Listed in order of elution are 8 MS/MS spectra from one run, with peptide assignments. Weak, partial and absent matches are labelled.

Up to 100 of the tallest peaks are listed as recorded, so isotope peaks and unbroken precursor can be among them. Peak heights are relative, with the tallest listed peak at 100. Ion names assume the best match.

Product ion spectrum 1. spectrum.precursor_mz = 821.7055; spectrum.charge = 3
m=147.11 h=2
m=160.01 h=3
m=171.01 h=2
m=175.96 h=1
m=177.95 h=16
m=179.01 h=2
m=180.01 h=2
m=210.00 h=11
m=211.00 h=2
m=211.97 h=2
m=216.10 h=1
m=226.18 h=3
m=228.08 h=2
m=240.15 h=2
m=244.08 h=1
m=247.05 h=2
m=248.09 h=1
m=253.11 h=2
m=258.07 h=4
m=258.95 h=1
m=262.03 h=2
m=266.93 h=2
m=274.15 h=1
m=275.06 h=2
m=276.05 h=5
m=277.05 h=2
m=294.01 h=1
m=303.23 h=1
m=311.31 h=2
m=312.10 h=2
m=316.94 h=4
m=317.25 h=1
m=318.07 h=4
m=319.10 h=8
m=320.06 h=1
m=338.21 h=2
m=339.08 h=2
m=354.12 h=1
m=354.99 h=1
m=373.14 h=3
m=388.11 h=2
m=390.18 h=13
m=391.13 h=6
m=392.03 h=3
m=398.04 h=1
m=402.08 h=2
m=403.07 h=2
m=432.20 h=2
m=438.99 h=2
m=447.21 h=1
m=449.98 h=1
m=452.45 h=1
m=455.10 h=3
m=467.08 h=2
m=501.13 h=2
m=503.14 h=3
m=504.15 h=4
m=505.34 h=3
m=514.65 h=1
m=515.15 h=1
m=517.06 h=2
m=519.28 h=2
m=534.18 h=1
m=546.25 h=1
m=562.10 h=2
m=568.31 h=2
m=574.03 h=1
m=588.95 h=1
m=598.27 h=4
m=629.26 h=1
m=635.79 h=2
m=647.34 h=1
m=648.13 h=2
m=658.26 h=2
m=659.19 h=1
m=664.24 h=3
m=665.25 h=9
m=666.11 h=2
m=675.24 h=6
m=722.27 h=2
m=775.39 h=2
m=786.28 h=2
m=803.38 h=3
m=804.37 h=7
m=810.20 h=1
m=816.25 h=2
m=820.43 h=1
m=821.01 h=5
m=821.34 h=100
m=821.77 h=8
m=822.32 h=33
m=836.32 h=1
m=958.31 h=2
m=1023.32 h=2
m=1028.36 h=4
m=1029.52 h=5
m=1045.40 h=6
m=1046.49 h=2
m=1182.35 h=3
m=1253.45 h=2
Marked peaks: 303.23 y2 +QR, 390.18 y3 +S, 958.31 y7, 1045.40 y8 +S, 1182.35 y9 +H, 1253.45 y10 +A, 568.31 b5, 665.25 b6 +P, 722.27 b7 +G, 836.32 b8 +N, 373.14 y3-NH3, 647.34 b6-H2O, 666.11 b6 isotope, 1046.49 y8 isotope
Interpretation: (cam)-RPGAEPGNEGSTAHSYNQYSQR
Estimated confidence: likely, 65%
Also possible: none close

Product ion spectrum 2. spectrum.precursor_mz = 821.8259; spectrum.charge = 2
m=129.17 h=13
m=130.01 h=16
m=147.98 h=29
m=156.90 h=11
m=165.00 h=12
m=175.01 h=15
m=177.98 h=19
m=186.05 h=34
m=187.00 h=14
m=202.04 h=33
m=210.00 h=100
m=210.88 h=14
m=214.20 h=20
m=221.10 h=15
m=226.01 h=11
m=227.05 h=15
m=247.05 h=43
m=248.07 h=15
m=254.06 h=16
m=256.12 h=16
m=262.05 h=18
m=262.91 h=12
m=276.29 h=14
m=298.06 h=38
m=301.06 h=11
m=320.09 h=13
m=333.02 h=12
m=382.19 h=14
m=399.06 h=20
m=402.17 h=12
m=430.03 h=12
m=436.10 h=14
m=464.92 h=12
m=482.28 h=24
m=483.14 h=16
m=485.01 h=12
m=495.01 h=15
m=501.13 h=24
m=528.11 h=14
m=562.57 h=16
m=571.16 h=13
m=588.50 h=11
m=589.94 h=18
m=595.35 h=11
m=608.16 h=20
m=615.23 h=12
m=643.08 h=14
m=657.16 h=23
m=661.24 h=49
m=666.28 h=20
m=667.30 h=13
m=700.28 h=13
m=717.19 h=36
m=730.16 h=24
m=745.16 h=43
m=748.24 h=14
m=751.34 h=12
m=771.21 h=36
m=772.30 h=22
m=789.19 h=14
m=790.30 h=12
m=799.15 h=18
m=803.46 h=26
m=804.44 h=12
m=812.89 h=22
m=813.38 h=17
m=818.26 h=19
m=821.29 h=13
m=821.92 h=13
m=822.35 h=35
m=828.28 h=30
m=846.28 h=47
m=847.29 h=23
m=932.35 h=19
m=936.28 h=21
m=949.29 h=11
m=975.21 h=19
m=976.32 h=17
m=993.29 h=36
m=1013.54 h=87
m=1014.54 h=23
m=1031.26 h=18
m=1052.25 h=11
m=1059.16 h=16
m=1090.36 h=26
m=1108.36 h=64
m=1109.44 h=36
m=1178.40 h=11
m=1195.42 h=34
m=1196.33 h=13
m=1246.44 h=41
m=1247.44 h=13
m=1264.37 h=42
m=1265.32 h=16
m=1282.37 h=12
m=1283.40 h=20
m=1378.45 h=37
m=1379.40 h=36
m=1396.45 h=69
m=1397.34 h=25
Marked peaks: 147.98 y1 +E, 247.05 y2 +V, 745.16 b5, 846.28 b6 +T, 993.29 b7 +F, 1108.36 b8 +D, 1195.42 b9 +S, 1282.37 b10 +S, 1396.45 b11 +N, 130.01 y1-H2O, 828.28 b6-H2O, 975.21 b7-H2O, 1090.36 b8-H2O, 1178.40 b9-NH3, 1264.37 b10-H2O, 1378.45 b11-H2O, 717.19 a5, 818.26 a6, 812.89 prec-H2O 2+, 847.29 b6 isotope, 1109.44 b8 isotope, 1196.33 b9 isotope, 1265.32 b10-H2O isotope, 1379.40 b11-H2O isotope, 1397.34 b11 isotope
Interpretation: DFQC(cam)H(cam)TFDSSNVE
Estimated confidence: long shot, 30%
Also possible: (cam)-DFQC(cam)HTFDSSNVE (long shot, 20%); D(cam)FQC(cam)HTFDSSNVE (long shot, 20%)
The site of the modification is ambiguous.

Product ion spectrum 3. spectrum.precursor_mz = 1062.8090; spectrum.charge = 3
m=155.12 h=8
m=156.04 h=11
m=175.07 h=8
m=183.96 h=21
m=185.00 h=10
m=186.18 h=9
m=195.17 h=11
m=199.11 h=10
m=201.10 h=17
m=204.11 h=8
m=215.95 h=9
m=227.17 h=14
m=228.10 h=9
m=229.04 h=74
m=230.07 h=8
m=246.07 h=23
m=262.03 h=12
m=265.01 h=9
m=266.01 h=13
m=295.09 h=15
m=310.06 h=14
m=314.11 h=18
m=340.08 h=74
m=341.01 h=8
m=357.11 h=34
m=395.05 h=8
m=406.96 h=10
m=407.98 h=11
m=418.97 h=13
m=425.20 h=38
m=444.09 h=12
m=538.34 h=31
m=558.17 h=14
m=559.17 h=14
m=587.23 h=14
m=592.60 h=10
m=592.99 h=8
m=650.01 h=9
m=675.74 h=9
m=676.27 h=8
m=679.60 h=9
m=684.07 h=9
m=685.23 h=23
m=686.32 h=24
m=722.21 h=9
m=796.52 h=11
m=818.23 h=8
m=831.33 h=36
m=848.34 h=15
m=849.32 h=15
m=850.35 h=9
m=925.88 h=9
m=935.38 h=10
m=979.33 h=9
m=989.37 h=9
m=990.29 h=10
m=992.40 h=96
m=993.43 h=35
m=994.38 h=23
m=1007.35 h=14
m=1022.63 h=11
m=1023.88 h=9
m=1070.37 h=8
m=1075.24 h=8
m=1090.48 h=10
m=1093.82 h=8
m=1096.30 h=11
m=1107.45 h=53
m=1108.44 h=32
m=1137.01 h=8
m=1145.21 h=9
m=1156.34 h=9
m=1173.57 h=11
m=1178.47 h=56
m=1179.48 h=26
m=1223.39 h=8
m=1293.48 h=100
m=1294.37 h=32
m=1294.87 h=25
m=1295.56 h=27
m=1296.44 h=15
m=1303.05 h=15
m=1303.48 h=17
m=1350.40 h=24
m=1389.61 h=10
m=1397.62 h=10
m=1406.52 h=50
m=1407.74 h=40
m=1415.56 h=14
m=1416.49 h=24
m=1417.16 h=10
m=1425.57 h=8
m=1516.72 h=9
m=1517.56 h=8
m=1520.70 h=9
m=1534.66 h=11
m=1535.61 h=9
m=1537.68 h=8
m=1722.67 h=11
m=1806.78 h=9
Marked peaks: 175.07 y1 +R, 262.03 y2 +S, 425.20 y3 +Y, 538.34 y4 +L, 685.23 y5 +F, 848.34 y6 +Y, 935.38 y7 +S, 992.40 y8 +G, 1107.45 y9 +D, 1178.47 y10 +A, 1293.48 y11 +D, 1406.52 y12 +L, 1534.66 y13 +Q, 1722.67 y15 +TS, 1137.01 y20 2+, 1303.05 y23 2+ +SED, 1415.56 y25 2+ +PE, 229.04 b2 +(cam)-NG, 357.11 b3 +Q, 204.11 y3-H2O 2+, 831.33 y6-NH3, 1389.61 y12-NH3, 1806.78 y16-NH3, 340.08 b3-NH3, 201.10 a2, 993.43 y8 isotope, 1108.44 y9 isotope, 1179.48 y10 isotope, 1294.37 y11 isotope, 1535.61 y13 isotope
Interpretation: (cam)-NGQPESEDKYGTTTSQLDADGSYFLYSR
Estimated confidence: likely, 65%
Also possible: none close

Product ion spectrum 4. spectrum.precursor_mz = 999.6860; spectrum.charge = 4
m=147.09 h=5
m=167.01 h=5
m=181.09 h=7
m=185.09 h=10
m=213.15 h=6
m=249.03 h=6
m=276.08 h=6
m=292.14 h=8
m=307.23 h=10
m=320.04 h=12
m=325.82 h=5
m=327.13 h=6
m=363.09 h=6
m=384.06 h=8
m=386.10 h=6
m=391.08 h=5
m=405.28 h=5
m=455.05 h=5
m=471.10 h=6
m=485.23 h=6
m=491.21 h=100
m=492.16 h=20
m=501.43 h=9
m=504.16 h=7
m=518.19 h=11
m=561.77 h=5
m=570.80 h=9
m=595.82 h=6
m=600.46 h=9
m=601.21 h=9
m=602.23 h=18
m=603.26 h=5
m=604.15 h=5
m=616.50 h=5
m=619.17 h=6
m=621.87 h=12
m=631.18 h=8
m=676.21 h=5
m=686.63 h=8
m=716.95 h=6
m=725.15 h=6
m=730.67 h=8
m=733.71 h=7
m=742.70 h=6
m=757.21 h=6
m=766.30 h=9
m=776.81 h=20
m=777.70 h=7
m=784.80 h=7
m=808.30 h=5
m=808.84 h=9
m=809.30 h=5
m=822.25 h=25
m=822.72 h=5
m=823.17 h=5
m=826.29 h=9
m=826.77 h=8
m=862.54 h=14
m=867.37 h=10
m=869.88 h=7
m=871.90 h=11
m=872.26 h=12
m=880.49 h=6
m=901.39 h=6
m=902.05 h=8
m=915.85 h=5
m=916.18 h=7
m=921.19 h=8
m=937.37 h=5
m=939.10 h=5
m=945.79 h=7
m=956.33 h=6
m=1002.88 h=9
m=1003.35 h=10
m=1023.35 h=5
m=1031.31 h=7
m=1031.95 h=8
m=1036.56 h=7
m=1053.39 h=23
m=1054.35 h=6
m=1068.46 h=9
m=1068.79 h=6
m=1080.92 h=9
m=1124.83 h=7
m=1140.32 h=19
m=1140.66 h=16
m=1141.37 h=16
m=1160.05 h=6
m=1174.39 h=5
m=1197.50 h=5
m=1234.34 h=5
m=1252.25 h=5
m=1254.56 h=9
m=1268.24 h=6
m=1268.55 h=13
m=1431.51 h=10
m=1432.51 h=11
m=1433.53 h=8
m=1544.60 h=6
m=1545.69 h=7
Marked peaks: 147.09 y1 +K, 307.23 y2 +C(cam), 491.21 y4 +PS, 619.17 y5 +Q, 766.30 y6 +F, 867.37 y7 +T, 1053.39 y9 +GE, 1140.32 y10 +S, 570.80 y10 2+, 1268.55 y11 +Q, 1431.51 y12 +Y, 1544.60 y13 +I, 1031.95 y18 2+, 1254.56 y22 2+, 1545.69 b15, 601.21 y5-H2O, 602.23 y5-NH3, 880.49 b9-H2O, 492.16 y4 isotope, 603.26 y5-NH3 isotope, 1054.35 y9 isotope, 1432.51 y12 isotope
Interpretation: (cam)-ADPSAQTGIC(cam)MAVEGDNC(cam)VFDGVIYQSGETFQPSC(cam)K
Estimated confidence: long shot, 25%
Also possible: none close

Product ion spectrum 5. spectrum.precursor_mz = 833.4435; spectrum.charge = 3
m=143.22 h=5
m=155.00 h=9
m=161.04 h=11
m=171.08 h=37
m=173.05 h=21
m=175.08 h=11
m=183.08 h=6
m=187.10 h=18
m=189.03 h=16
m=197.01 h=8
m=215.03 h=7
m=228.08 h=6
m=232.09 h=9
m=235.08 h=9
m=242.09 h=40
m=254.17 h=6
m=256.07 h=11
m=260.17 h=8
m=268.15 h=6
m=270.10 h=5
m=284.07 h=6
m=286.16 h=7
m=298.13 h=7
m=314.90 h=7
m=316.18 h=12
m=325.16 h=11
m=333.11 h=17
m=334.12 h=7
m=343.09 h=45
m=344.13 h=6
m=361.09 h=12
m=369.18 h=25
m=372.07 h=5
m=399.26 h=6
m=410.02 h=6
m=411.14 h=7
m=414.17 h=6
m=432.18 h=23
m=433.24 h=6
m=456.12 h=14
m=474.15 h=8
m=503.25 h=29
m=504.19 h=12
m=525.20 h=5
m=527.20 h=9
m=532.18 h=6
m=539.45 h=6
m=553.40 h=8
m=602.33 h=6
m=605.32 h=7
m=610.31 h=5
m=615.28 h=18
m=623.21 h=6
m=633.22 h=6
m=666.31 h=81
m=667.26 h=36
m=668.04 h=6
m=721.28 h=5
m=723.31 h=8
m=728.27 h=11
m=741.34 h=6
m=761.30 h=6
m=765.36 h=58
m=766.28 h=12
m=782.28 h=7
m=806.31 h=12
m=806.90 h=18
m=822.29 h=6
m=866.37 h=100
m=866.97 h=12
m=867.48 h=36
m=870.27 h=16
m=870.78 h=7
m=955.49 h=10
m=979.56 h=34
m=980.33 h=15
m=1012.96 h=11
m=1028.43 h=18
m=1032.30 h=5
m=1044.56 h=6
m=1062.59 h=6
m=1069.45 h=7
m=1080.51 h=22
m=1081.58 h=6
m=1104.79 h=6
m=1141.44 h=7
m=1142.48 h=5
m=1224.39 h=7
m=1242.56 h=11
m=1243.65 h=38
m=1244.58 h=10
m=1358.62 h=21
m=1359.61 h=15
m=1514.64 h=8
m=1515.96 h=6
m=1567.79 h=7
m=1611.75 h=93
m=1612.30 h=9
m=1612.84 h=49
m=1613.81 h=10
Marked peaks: 175.08 y1 +R, 232.09 y2 +G, 333.11 y3 +T, 432.18 y4 +V, 503.25 y5 +A, 666.31 y6 +Y, 765.36 y7 +V, 866.37 y8 +T, 979.56 y9 +I, 1080.51 y10 +T, 1243.65 y11 +Y, 1358.62 y12 +D, 1514.64 y14 +GV, 1611.75 y15 +P, 806.90 y15 2+, 955.49 y18 2+ +GLK, 1012.96 y19 2+ +N(deam), 1069.45 y20 2+ +I, 189.03 b2 +ST, 260.17 b3 +A, 361.09 b4 +T, 474.15 b5 +I, 215.03 y2-NH3, 316.18 y3-NH3, 414.17 y4-H2O, 1062.59 y10-H2O, 171.08 b2-H2O, 242.09 b3-H2O, 343.09 b4-H2O, 456.12 b5-H2O, 741.34 b8-H2O, 161.04 a2, 433.24 y4 isotope, 504.19 y5 isotope, 667.26 y6 isotope, 766.28 y7 isotope, 1081.58 y10 isotope, 1244.58 y11 isotope, 1359.61 y12 isotope
Interpretation: STATIN(deam)GLKPGVDYTITVYAVTGR
Estimated confidence: very likely, 95%
Also possible: none close

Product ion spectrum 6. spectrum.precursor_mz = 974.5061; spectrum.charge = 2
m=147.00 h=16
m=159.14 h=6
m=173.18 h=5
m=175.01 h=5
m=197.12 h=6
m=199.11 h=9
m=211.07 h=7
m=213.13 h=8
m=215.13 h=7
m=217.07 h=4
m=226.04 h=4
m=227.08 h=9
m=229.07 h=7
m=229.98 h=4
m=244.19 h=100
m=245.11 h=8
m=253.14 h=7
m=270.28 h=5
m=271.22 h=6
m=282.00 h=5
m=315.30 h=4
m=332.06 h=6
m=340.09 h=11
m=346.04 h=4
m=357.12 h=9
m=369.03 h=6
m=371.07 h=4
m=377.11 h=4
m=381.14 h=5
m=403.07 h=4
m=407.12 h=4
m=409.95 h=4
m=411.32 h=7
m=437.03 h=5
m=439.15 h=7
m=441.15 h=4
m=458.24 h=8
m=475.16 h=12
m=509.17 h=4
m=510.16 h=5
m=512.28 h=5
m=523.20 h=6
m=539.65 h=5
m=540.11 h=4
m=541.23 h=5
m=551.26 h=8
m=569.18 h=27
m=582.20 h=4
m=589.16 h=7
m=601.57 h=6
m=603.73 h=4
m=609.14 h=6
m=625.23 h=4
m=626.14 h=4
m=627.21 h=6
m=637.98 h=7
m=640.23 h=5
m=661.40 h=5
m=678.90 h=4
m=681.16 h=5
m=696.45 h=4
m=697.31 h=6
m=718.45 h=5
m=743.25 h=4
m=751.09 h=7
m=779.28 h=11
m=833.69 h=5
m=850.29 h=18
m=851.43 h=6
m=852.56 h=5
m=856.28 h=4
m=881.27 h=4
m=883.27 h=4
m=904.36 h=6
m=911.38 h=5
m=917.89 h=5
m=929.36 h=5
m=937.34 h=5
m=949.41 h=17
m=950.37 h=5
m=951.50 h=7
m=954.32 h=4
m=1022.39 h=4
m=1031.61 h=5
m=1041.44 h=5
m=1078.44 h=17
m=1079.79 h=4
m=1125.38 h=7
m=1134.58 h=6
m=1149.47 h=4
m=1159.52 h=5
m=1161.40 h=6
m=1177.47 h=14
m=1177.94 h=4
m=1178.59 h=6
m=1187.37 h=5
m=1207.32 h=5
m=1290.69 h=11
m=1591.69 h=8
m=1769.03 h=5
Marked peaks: 147.00 y1 +Q, 244.19 y2 +P, 357.12 y3 +L, 253.14 b2 +DH, 340.09 b3 +S, 441.15 b4 +T, 569.18 b5 +Q, 779.28 b7 +PL, 850.29 b8 +A, 949.41 b9 +V, 475.16 b9 2+, 1078.44 b10 +E, 1177.47 b11 +V, 1290.69 b12 +I, 1591.69 b15 +TAE, 226.04 y2-H2O, 227.08 y2-NH3, 640.23 y6-H2O, 551.26 b5-H2O, 1159.52 b11-H2O, 541.23 a5, 1149.47 a11, 851.43 b8 isotope, 950.37 b9 isotope
Interpretation: DHSTQPLAVEVITAELPQ
Estimated confidence: near certain, 99%
Also possible: none close

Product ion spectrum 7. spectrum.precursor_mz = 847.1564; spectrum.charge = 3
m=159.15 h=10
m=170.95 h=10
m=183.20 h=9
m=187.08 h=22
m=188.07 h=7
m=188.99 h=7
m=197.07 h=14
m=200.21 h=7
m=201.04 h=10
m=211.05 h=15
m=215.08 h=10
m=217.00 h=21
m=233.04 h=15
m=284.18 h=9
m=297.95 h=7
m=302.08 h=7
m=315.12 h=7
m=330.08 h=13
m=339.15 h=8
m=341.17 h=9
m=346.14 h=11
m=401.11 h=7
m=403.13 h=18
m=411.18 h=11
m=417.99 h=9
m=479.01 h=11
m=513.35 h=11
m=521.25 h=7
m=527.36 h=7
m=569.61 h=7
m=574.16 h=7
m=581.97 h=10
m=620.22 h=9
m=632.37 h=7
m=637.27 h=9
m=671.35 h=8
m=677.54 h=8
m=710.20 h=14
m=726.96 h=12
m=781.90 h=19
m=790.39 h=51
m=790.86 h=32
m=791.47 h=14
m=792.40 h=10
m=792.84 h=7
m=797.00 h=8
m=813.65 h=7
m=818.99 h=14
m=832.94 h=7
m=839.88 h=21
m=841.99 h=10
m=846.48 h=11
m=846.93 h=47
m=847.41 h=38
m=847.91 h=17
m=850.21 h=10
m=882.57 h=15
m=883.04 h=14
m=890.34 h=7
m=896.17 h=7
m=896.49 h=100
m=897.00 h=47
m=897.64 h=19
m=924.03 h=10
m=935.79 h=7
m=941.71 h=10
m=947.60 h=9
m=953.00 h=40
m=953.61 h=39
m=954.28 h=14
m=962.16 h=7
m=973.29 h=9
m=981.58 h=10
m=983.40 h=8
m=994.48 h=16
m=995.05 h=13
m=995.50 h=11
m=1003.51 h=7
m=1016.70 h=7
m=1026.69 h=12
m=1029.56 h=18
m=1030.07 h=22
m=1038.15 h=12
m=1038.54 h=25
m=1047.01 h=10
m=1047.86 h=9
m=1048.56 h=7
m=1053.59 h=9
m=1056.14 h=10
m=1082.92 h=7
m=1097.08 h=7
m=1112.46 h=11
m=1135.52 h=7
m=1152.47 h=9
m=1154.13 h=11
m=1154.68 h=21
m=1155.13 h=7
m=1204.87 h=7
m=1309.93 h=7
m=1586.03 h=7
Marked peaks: no ion series assigned
Interpretation: unknown

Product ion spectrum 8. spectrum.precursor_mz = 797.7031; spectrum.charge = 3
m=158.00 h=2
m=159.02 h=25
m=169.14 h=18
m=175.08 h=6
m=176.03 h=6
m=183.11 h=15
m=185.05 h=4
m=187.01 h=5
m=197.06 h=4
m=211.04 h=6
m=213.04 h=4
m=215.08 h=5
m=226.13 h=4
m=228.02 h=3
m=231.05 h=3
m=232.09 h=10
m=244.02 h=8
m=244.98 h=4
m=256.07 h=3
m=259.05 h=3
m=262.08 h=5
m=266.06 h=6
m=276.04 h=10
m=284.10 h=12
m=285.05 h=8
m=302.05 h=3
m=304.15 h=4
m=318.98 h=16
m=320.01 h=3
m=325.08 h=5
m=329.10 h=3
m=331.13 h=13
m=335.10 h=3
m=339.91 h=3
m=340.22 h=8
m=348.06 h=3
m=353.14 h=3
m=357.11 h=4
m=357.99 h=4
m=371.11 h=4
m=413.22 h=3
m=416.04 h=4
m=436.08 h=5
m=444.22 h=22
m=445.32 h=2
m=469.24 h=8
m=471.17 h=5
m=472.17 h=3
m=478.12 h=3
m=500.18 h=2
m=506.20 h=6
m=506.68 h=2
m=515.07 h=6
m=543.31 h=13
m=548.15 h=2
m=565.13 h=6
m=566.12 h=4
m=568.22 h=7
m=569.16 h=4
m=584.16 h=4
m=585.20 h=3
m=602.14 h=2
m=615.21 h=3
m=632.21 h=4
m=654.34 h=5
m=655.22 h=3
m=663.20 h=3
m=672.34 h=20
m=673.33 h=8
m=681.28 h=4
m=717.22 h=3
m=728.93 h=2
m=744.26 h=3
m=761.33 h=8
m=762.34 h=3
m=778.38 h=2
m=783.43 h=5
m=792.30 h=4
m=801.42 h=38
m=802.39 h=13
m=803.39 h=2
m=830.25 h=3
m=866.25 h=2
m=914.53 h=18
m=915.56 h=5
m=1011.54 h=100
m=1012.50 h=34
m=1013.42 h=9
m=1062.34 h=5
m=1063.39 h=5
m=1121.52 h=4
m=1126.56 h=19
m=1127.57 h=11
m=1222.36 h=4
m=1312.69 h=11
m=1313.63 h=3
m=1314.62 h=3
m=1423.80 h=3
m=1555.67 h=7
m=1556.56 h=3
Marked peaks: 175.08 y1 +R, 232.09 y2 +G, 331.13 y3 +V, 444.22 y4 +I, 543.31 y5 +V, 672.34 y6 +E, 801.42 y7 +E, 914.53 y8 +L, 1011.54 y9 +P, 1126.56 y10 +D, 1312.69 y11 +W, 1555.67 y13 +NE, 778.38 y13 2+, 318.98 b2 +(carb)-DC(cam), 416.04 b3 +P, 515.07 b4 +V, 602.14 b5 +S, 158.00 y1-NH3, 215.08 y2-NH3, 654.34 y6-H2O, 783.43 y7-H2O, 584.16 b5-H2O, 1062.34 b9-NH3, 445.32 y4 isotope, 673.33 y6 isotope, 802.39 y7 isotope, 915.56 y8 isotope, 1012.50 y9 isotope, 1127.57 y10 isotope, 1313.63 y11 isotope, 1556.56 y13 isotope
Interpretation: (carb)-DC(cam)PVSSFNEWDPLEEVIVGR
Estimated confidence: very likely, 85%
Also possible: none close

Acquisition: Digestion enzyme: trypsin. Precursor fragmentation: HCD. The fragment scans are low resolution (about ±0.5 m/z).